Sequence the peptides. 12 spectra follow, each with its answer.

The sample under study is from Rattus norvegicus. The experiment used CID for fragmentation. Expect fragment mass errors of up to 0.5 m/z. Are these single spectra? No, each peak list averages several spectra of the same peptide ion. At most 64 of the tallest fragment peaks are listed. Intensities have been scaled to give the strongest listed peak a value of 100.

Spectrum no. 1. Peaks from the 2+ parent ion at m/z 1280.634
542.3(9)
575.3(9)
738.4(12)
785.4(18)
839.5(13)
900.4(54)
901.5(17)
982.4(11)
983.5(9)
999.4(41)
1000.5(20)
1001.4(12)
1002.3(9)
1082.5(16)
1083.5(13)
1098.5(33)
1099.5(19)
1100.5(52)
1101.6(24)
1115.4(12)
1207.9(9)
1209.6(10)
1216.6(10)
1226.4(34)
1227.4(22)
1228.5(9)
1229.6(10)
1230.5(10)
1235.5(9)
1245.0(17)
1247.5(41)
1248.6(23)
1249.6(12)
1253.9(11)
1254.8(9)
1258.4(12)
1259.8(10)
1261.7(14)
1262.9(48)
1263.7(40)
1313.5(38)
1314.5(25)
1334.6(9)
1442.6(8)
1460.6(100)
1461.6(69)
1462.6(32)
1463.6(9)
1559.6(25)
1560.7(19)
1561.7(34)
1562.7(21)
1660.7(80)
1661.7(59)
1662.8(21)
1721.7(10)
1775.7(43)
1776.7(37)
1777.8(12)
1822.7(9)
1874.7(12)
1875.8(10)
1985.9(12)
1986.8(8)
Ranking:
1) KVNAEGSVDTVFSQVC[+57.0215]TYLDSLK - 0.99
Share of listed intensity explained: 78% | Protein match: Adenylate kinase isoenzyme 1 (Ak1, P39069) | Organism: Rattus norvegicus
Peak annotations: b5+ 542.3, y5+ 575.3, y6+ 738.4, b8+ 785.4, b9+ 900.4, b9+ iso1 901.5, y8-NH3+ 982.4, y8-NH3+ iso1 983.5, y8+ 999.4, y8+ iso1 1000.5, b10+ 1001.4, b10+ iso1 1002.3, b11-H2O+ 1082.5, b11-H2O+ iso1 1083.5, y9+ 1098.5, y9+ iso1 1099.5, b11+ 1100.5, b11+ iso1 1101.6, y22++ 1216.6, y10+ 1226.4, y10+ iso1 1227.4, b12-H2O+ 1229.6, b12+ 1247.5, b12+ iso1 1248.6, y11+ 1313.5, y11+ iso1 1314.5, b13+ 1334.6, y12-H2O+ 1442.6, y12+ 1460.6, y12+ iso1 1461.6, y13+ 1559.6, y13+ iso1 1560.7, b15+ 1561.7, b15+ iso1 1562.7, y14+ 1660.7, y14+ iso1 1661.7, b16+ 1721.7, y15+ 1775.7, y15+ iso1 1776.7, b17+ 1822.7, y16+ 1874.7, y16+ iso1 1875.8, b18+ 1985.9, b18+ iso1 1986.8

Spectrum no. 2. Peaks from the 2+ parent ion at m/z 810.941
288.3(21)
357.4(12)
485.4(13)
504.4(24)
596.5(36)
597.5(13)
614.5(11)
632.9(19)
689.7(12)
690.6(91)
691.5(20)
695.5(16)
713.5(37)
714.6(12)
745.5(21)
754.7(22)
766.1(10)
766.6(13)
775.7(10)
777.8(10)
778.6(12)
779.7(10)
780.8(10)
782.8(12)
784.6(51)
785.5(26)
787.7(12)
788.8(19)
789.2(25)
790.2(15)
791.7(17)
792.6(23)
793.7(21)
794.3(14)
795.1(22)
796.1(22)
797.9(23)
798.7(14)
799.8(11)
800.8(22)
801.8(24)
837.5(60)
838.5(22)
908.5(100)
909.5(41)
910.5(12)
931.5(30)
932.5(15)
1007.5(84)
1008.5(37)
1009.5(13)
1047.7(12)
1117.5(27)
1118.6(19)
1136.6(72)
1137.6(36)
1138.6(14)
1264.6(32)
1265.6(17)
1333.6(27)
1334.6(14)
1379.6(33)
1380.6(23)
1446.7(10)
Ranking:
1) LKDKEVAFWSELR - 0.99
Share of listed intensity explained: 72% | Protein match: Carboxylesterase 1D (Ces1d, P16303) | Organism: Rattus norvegicus
Peak annotations: y2+ 288.3, b3+ or b6++ 357.4, b4+ 485.4, y4+ 504.4, b5-H2O+ 596.5, b5-H2O+ iso1 597.5, b5+ 614.5, y10++ 632.9, y11++ or y5+ 690.6, b6-H2O+ 695.5, b6+ 713.5, b6+ iso1 714.6, y12++ 754.7, b7-H2O+ 766.6, b7+ 784.6, b7+ iso1 785.5, precursor-H2O++ 801.8, y6+ 837.5, y6+ iso1 838.5, y7+ 908.5, y7+ iso1 909.5, b8+ 931.5, b8+ iso1 932.5, y8+ 1007.5, y8+ iso1 1008.5, b9+ 1117.5, b9+ iso1 1118.6, y9+ 1136.6, y9+ iso1 1137.6, y10+ 1264.6, y10+ iso1 1265.6, b11+ 1333.6, b11+ iso1 1334.6, y11+ 1379.6, y11+ iso1 1380.6, b12+ 1446.7

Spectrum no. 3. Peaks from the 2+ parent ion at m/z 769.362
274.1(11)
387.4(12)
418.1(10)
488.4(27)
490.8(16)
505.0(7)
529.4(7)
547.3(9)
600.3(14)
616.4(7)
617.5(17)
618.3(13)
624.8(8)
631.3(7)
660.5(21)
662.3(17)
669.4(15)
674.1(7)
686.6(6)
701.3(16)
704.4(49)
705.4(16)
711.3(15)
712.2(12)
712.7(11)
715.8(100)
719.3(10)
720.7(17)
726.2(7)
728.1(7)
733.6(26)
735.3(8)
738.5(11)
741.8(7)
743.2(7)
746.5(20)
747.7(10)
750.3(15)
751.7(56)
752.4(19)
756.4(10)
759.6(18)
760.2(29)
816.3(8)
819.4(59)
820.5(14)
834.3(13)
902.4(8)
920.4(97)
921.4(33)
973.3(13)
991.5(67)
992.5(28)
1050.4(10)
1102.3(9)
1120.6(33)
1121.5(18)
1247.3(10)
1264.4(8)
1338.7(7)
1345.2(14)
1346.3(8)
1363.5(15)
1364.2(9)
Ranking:
1) LSGC[+57.0215]EATDSETLVR - 0.99
Share of listed intensity explained: 54% | Protein match: Acylcarnitine hydrolase (Ces2c, O70631) | Organism: Rattus norvegicus
Peak annotations: y2+ 274.1, y3+ 387.4, b4+ 418.1, y4+ 488.4, b5-H2O+ 529.4, b5+ 547.3, b6-H2O+ or y5-NH3+ 600.3, y5+ 617.5, b6+ 618.3, y12-H2O++ 660.5, y12++ 669.4, b7-H2O+ 701.3, y6+ 704.4, y6+ iso1 705.4, b7+ 719.3, precursor-H2O++ 760.2, b8-H2O+ 816.3, y7+ 819.4, y7+ iso1 820.5, b8+ 834.3, y8-H2O+ 902.4, y8+ 920.4, y9+ 991.5, y9+ iso1 992.5, b10+ 1050.4, y10+ 1120.6, y10+ iso1 1121.5, b12+ 1264.4, b13+ 1363.5

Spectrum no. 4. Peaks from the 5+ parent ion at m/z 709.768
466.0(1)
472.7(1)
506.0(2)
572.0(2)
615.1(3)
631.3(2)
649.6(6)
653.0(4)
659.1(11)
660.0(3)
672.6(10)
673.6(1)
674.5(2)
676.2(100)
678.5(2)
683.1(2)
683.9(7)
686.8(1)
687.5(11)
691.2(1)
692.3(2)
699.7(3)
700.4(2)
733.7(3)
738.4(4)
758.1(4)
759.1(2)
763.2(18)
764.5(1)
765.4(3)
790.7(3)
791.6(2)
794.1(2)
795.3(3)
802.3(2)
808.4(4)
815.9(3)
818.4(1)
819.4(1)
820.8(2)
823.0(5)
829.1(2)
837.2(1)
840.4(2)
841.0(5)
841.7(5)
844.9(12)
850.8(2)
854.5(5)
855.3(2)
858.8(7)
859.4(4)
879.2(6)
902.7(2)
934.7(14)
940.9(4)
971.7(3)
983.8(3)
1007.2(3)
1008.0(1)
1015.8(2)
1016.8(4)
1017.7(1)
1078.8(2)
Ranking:
1) IGPTEVENALVEHPAVSESAVVSSPDKDRGEVVK - 0.99
Share of listed intensity explained: 10%
Peak annotations: y12++ 659.1, y6+ 687.5, y27-H2O+++ 934.7

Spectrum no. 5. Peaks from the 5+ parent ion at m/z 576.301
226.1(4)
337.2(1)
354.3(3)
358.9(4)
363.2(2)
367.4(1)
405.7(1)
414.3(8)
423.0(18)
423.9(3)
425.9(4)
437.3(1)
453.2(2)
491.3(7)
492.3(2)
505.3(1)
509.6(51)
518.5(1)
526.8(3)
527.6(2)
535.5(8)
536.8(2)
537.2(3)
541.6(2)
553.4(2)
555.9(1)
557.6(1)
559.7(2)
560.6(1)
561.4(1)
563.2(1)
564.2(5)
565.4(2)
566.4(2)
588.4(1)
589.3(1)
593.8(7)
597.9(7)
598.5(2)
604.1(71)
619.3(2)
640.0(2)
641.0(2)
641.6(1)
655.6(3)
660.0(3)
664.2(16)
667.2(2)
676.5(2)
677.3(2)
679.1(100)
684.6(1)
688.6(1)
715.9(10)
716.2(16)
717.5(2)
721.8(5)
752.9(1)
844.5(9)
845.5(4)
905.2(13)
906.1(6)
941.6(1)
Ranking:
1) KPPPAPQQPQPPAPHPPQHPQNQAHR - 0.90
Share of listed intensity explained: 58%
Peak annotations: b2+ 226.1, b7++ 358.9, b8++ 423.0, y7++ 425.9, b5+ 491.3, b5+ iso1 492.3, b10++ 535.5, y16+++ 604.1, y18+++ 679.1, b7+ or b14++ 716.2, b8+ 844.5, b8+ iso1 845.5, y16++ 905.2

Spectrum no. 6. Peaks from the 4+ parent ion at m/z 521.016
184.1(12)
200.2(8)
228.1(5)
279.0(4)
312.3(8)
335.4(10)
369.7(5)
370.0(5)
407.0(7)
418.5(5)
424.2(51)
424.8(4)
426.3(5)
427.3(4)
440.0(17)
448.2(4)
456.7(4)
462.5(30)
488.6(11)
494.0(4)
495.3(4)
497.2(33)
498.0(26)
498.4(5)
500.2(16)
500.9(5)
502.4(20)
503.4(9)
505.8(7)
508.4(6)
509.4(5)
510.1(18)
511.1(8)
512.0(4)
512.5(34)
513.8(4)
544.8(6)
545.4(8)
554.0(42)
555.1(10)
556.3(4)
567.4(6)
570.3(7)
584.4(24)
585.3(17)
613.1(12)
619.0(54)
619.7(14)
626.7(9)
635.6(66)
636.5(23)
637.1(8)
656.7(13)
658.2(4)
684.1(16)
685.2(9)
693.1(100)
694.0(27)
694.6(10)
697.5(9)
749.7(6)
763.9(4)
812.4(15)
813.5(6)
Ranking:
1) NLKEVLDYIDHSVENHR - 0.99
Share of listed intensity explained: 51% | Protein match: Cytochrome P450 2B3 (Cyp2b3, P13107) | Organism: Rattus norvegicus
Peak annotations: a2+ 200.2, b2+ 228.1, y2+ 312.3, y10+++ 424.2, y3+ 426.3, y11+++ 462.5, y8++ 497.2, y12+++ 500.2, y9++ 554.0, b5+ 584.4, y15+++ 619.0, y10++ 635.6, y11++ 693.1, b6+ 697.5, b13++ 763.9, b7+ 812.4, b7+ iso1 813.5

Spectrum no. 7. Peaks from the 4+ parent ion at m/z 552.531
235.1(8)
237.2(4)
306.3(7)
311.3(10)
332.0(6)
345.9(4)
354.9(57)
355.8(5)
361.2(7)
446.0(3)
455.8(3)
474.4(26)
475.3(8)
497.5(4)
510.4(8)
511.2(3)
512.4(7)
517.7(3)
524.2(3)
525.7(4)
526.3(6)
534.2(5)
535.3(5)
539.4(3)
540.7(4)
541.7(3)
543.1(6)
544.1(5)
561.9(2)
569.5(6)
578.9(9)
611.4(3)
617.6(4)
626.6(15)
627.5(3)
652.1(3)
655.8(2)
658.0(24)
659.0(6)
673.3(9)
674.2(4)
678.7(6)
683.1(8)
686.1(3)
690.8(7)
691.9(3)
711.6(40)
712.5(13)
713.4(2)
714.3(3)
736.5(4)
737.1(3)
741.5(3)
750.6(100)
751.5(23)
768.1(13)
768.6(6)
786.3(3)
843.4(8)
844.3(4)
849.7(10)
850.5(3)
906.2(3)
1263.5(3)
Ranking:
1) HVC[+57.0215]IYLGLEEREPHLGER - 0.99
Share of listed intensity explained: 64% | Protein match: Nicotinate phosphoribosyltransferase (Naprt, Q6XQN1) | Organism: Rattus norvegicus
Peak annotations: b2+ 237.2, y6++ 354.9, y3+ 361.2, y4+ 474.4, y4+ iso1 475.3, b4+ 510.4, b4+ iso1 511.2, y9++ 561.9, b14+++ 578.9, y5+ 611.4, y10++ 626.6, y16+++ 658.0, b5+ 673.3, b5+ iso1 674.2, y11++ 683.1, b11++ 686.1, y12++ 711.6, b12++ 750.6, y13++ 768.1, b7+ 843.4, b7+ iso1 844.3, y14++ 849.7, y15++ 906.2

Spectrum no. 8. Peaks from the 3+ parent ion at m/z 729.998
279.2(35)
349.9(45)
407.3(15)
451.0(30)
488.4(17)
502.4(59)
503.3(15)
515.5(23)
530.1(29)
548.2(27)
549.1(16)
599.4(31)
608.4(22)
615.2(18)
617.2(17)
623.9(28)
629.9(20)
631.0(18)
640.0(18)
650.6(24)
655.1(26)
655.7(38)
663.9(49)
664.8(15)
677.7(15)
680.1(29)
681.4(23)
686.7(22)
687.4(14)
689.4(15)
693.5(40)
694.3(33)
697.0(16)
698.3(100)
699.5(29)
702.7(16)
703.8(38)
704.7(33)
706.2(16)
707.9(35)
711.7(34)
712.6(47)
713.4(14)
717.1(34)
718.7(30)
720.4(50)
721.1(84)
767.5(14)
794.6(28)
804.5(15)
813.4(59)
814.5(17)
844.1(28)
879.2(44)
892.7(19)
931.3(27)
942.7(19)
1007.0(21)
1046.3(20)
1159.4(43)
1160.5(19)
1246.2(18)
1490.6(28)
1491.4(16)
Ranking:
1) LGDEDSWQDLSEDPVAQQR - 0.99
Share of listed intensity explained: 34% | Protein match: Metallo-beta-lactamase domain-containing protein 1 (Mblac1, Q6AYD1) | Organism: Rattus norvegicus
Peak annotations: y6++ 349.9, y7++ 407.3, y9++ 515.5, b5+ 530.1, b6+ 617.2, b11++ 623.9, y12++ 693.5, y6+ 698.3, b14++ 794.6, y7+ 813.4, y7+ iso1 814.5, b15++ 844.1, b16++ 879.2, b8+ 931.3, b9+ 1046.3, b10+ 1159.4, b10+ iso1 1160.5, b13+ 1490.6, b13+ iso1 1491.4

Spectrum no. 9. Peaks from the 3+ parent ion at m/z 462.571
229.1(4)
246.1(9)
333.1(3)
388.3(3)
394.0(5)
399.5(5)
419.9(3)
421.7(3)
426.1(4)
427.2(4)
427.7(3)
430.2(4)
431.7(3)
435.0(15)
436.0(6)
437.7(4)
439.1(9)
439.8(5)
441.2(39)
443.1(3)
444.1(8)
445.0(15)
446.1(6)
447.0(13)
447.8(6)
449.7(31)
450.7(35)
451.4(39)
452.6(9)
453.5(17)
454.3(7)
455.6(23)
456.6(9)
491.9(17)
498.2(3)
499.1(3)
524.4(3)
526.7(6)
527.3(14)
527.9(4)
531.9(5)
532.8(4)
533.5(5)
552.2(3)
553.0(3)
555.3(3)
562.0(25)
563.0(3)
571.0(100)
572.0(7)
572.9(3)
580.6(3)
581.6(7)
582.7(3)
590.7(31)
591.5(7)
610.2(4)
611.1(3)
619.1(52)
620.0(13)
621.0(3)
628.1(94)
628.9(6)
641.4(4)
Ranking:
1) MNSAALIHHYTK - 0.99
Share of listed intensity explained: 30%
Peak annotations: b2+ 246.1, b3+ 333.1, y8++ 491.9, y9++ 527.3, y10++ 571.0, y11++ 628.1

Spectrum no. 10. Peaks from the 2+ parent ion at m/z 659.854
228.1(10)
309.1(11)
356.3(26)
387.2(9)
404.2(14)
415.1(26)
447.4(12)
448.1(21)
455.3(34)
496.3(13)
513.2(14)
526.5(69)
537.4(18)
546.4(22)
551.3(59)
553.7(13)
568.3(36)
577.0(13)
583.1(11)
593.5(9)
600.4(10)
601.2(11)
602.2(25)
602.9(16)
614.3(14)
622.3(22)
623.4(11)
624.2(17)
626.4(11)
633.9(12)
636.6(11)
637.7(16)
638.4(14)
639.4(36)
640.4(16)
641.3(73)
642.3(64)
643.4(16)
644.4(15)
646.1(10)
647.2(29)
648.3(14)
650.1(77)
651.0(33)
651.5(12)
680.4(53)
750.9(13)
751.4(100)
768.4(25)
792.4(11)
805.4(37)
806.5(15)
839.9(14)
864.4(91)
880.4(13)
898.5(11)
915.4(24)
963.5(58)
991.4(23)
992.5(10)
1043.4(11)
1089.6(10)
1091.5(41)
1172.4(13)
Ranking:
1) NLQVLAEFQEK - 0.99
Share of listed intensity explained: 45% | Protein match: Serine protease inhibitor A3M (Serpina3m, Q63556) | Organism: Rattus norvegicus
Peak annotations: b2+ 228.1, b3+ 356.3, y3-NH3+ 387.2, y3+ 404.2, b4+ 455.3, y9++ 546.4, y4+ 551.3, b5+ 568.3, y10++ 602.9, b6-NH3+ 622.3, b6-NH3+ iso1 623.4, b6+ 639.4, b6+ iso1 640.4, y5+ 680.4, y6+ 751.4, b7+ 768.4, y7+ 864.4, b8-NH3+ 898.5, b8+ 915.4, y8+ 963.5, y9+ 1091.5

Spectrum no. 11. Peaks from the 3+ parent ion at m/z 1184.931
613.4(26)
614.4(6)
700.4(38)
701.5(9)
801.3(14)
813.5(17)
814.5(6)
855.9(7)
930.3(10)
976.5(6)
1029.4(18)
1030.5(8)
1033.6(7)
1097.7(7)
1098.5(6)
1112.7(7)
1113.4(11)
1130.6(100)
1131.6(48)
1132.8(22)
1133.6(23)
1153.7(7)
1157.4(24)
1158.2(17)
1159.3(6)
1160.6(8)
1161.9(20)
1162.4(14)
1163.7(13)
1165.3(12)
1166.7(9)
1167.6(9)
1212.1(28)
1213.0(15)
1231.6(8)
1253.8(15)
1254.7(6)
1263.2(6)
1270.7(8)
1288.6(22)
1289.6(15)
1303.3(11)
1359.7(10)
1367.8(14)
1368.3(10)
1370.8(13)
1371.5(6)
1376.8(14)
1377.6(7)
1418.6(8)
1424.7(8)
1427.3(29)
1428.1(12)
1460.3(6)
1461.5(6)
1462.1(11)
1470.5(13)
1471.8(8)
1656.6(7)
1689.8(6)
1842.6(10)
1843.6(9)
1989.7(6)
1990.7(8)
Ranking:
1) LADFGLAIEVQGDQQAWFGFAGTPGYLSPEVLR - 0.99
Share of listed intensity explained: 65%
Peak annotations: y5+ 613.4, y5+ iso1 614.4, y6+ 700.4, y6+ iso1 701.5, b8+ 801.3, y7+ 813.5, y7+ iso1 814.5, y16++ 855.9, b9+ 930.3, y8+ 976.5, b10+ 1029.4, b10+ iso1 1030.5, y9+ 1033.6, b20++ 1097.7, y10+ 1130.6, y10+ iso1 1131.6, b11+ 1157.4, b23++ 1212.1, y11+ 1231.6, y23-H2O++ 1253.8, y12-H2O+ 1270.7, y12+ 1288.6, y12+ iso1 1289.6, y24-H2O++ 1303.3, y13+ 1359.7, y25-H2O++ 1367.8, b26++ 1370.8, y25++ 1376.8, b27++ 1427.3, b28++ 1470.5, b16+ 1656.6, b32++ 1689.8, b18+ 1989.7, b18+ iso1 1990.7

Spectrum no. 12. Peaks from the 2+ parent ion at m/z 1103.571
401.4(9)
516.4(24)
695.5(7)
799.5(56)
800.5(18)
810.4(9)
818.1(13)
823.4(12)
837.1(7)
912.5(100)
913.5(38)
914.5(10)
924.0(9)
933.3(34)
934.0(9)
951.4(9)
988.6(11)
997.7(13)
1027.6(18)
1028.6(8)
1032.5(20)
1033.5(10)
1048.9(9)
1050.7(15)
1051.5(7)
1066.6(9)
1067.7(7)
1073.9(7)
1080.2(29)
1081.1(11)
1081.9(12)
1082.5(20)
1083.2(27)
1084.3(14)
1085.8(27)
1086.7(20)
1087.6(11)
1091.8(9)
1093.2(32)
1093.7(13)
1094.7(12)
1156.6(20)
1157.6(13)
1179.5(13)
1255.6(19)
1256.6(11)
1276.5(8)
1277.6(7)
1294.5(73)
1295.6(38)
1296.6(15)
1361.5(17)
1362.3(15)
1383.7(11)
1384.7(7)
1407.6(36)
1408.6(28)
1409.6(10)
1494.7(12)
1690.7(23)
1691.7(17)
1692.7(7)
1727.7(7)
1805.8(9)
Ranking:
1) LVEHSEQKVEDLPADDILR - 0.99
Share of listed intensity explained: 65%
Peak annotations: y3+ 401.4, y4+ 516.4, b6+ 695.5, y7+ 799.5, y7+ iso1 800.5, b7+ 823.4, b15-H2O++ 837.1, y8+ 912.5, y8+ iso1 913.5, y16++ or b8-H2O+ 933.3, b8+ 951.4, y17-H2O++ 988.6, y17++ 997.7, y9+ 1027.6, y9+ iso1 1028.6, b9-H2O+ 1032.5, b9+ 1050.7, b9+ iso1 1051.5, y10+ 1156.6, y10+ iso1 1157.6, b10+ 1179.5, y11+ 1255.6, y11+ iso1 1256.6, b11-H2O+ 1276.5, b11+ 1294.5, b11+ iso1 1295.6, y12+ 1383.7, y12+ iso1 1384.7, b12+ 1407.6, b12+ iso1 1408.6, y13-NH3+ 1494.7, b15+ 1690.7, b15+ iso1 1691.7, y15+ 1727.7, b16+ 1805.8